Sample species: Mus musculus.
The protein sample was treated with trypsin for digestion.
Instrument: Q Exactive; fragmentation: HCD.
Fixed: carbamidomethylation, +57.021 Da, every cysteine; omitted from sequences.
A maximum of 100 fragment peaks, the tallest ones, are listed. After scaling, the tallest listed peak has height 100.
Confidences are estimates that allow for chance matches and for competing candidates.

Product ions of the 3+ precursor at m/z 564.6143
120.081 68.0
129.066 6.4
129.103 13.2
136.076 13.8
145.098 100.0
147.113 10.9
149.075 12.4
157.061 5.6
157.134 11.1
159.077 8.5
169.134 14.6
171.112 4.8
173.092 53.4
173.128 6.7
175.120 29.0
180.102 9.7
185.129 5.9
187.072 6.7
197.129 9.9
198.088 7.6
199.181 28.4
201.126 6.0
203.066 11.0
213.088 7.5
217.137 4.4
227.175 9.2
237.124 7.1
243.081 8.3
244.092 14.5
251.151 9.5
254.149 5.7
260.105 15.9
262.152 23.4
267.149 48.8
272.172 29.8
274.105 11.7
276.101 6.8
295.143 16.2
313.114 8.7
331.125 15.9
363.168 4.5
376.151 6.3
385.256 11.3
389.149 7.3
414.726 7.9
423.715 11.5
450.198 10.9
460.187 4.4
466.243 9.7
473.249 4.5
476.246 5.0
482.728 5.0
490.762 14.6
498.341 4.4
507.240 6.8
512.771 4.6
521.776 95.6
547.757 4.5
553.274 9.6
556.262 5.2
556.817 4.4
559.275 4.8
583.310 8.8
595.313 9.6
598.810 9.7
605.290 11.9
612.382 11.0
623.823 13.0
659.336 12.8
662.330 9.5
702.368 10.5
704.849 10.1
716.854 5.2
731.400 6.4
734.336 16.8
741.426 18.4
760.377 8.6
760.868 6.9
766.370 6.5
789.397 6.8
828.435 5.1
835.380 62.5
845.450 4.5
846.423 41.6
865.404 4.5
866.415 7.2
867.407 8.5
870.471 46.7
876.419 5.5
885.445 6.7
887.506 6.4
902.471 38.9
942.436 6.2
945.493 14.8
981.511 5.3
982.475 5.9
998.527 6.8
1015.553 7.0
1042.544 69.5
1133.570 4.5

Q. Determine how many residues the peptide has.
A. It has 16 residues.

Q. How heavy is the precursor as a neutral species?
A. 1690.821 Da, obtained as 3 × (m/z − 1.00728).

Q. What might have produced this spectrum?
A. TASDAGFPVGSHVQYR
Probability correct: 0.99

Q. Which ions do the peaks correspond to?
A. immonium F 120.081 | immonium Y 136.076 | a2 145.098 | b2 173.092 | y1 175.120 | int. DAG 244.092 | int. PVG 254.149 | int. ASD 274.105 | int. SDAG 331.125 | y7(2+) 423.715 | y3 466.243 | y8(2+) 473.249 | y9-H2O(2+) 512.771 | y9(2+) 521.776 | y10(2+) 595.313 | y11(2+) 623.823 | y12(2+) 659.336 | y5 702.368 | y13(2+) 716.854 | y14(2+) 760.377 | y6 789.397 | y7 846.423 | y8 945.493 | y9 1042.544

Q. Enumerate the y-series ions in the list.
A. y1, y3, y5, y6, y7, y8, y9, y10, y11, y12, y13 and y14.